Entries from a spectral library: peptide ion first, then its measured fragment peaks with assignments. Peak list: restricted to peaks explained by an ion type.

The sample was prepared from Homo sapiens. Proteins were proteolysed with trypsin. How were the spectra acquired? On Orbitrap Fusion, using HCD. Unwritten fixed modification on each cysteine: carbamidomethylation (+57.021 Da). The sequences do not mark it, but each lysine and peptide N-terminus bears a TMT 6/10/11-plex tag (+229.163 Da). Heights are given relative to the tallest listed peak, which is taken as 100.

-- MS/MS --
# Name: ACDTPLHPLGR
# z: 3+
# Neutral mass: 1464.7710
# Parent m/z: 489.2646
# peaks
158.092=7 = y1-NH3+
175.119=13 = y1+
230.170=100 = intact tag
232.141=6 = y2+
273.211=6 = a1+
301.207=7 = b1+
425.251=6 = y4-NH3+
442.276=52 = y4+
461.232=6 = b2+
576.263=27 = b3+
579.336=11 = y5+
789.473=5 = y7+
859.451=11 = a6+
887.448=10 = b6+
Confidence in the match: 0.99